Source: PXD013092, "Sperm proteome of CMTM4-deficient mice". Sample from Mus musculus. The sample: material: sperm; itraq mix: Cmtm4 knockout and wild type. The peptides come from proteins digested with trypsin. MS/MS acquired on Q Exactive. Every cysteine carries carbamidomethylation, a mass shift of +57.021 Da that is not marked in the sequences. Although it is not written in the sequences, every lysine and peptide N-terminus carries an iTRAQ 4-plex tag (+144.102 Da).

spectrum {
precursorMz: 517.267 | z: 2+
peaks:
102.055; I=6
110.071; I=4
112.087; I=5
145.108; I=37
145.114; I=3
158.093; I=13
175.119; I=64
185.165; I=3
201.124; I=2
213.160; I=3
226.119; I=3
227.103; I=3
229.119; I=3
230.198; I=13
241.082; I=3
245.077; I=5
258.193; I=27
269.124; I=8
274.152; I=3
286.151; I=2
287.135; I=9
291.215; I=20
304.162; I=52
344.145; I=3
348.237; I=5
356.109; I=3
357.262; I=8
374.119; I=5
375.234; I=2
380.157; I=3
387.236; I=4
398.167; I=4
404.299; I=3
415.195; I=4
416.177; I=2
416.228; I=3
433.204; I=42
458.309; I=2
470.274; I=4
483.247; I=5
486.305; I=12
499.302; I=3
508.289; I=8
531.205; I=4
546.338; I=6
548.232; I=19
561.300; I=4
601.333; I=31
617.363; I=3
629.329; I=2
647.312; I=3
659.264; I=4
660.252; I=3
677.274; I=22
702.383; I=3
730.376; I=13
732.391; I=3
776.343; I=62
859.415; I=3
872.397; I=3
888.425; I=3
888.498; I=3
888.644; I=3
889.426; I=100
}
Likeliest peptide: LVEDEER (confident)
Modified residues: only the fixed ones
Formula: C40[13C]3H72N11[15N]O17
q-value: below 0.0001
Observed mass: 1032.519 Da
Order not fixed by the main ion series: none
Peaks accounted for: immonium E at 102.055; immonium R-NH3 at 112.087; tag ion at 145.108; y1-NH3 at 158.093; y1 at 175.119; internal VE-CO at 201.124; internal VE at 229.119; a1 at 230.198; internal ED at 245.077; b1 at 258.193; y2-H2O at 286.151; y2-NH3 at 287.135; y2 at 304.162; internal VED at 344.145; internal EDE-H2O at 356.109; b2 at 357.262; internal EDE at 374.119; y3-H2O at 415.195; y3-NH3 at 416.177; y3 at 433.204; a3 at 458.309; b3 at 486.305; y4-NH3 at 531.205; y4 at 548.232; b4 at 601.333; y5-H2O at 659.264; y5-NH3 at 660.252; y5 at 677.274; a5 at 702.383; b5 at 730.376; y6 at 776.343; b6 at 859.415